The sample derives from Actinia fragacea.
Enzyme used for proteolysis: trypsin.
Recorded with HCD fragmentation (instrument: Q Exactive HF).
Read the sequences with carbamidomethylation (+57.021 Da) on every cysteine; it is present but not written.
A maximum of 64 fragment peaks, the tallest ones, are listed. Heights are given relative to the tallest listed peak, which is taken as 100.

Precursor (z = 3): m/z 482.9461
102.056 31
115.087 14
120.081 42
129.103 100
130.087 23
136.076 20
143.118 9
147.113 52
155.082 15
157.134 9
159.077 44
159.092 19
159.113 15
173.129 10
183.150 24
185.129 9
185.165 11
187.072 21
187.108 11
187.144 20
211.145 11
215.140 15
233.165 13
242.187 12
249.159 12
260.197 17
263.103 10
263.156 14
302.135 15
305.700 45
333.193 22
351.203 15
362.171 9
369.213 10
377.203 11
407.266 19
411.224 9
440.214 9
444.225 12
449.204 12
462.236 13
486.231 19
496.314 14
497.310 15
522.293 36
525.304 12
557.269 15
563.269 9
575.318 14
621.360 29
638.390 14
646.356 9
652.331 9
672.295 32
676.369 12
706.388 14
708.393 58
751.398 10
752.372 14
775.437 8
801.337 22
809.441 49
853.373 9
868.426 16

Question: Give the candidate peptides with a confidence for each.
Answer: LKEGPITSVDFIK
Estimated confidence: almost certain

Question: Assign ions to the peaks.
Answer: 129.103 [y1-H2O]; 708.393 [y6]; 147.113 [y1]; 809.441 [y7]; 120.081 [imm. F]; 522.293 [y4]; 102.056 [imm. E]; 621.360 [y5]; 130.087 [y1-NH3]; 407.266 [y3]; 260.197 [y2]; 302.135 [int. SVD]; 497.310 [a5]; 263.156 [b5++]; 638.390 [b6]; 242.187 [b2]; 525.304 [b5]; 449.204 [int. SVDF]; 369.213 [int. GPIT]; 362.171 [int. VDF]; 411.224 [b4-NH3]

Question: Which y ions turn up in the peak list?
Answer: y1, y2, y3, y4, y5, y6 and y7.

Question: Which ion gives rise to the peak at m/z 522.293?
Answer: mz=522.293; ion=y4; description=the last 4 residues (DFIK), charge 1+

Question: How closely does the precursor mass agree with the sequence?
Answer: m/z (calc) = 482.9449; error = +2.4 ppm.

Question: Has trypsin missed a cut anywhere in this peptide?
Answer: 1; cleavage was missed after K2.